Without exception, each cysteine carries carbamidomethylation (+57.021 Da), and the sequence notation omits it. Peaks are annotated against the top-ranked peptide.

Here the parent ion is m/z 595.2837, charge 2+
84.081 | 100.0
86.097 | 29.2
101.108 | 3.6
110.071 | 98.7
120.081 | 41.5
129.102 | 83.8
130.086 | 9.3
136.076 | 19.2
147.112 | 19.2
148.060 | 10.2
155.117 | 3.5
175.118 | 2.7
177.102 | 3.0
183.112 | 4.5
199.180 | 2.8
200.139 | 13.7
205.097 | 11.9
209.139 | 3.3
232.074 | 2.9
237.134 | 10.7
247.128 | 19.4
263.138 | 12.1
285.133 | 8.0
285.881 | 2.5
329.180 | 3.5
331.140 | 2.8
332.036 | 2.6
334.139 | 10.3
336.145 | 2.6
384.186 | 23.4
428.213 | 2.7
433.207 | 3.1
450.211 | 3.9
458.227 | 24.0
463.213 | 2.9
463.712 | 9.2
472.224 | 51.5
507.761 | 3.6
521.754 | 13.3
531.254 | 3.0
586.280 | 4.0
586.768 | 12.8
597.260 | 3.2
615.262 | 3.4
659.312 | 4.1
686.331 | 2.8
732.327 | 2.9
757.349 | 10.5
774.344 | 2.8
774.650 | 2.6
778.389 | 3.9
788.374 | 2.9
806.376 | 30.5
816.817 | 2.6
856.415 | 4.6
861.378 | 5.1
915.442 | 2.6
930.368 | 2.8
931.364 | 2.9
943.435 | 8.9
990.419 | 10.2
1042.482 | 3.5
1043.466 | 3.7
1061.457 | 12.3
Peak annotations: 148.060 [y1+], 247.128 [y2+], 384.186 [y3+], 531.254 [y4+], 774.344 [y6+], 861.378 [y7+], 990.419 [y8+], 1061.457 [y9+], 200.139 [b2+], 329.180 [b3+], 659.312 [b6+], 806.376 [b7+], 943.435 [b8+], 472.224 [b8++], 521.754 [b9++], 1043.466 [y9-H2O+], 183.112 [b2-NH3+], 788.374 [b7-H2O+], 463.213 [b8-H2O++], 463.712 [b8-NH3++], 101.108 [a1+], 915.442 [a8+], 586.280 [precursor-H2O++], 586.768 [precursor-NH3++], 209.139 [HV-CO internal], 237.134 [HV internal], 285.133 [FH internal], 331.140 [SGW internal], 84.081 [immonium K-NH3], 110.071 [immonium H], 120.081 [immonium F]
Call: KAESGWFHVE (99%)
Chemical formula: C55H76N14O16
Monoisotopic mass: 1188.5564 Da
Precursor mass error: -3.0 ppm
From protein: 17S U2 SnRNP complex component HTATSF1 (HTATSF1, O43719)
Protein's organism: Homo sapiens
Precursor neutral mass: 1188.553 Da
Order not fixed by the main ion series: G5-W6

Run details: Source species: Homo sapiens. The sample: strain: K562; treatment: none (nuclear proteome); extract: nuclear extract, FASP digest; method: label-free, SAX fractionation; fraction: SAX pH 5. MS/MS fragmentation: HCD.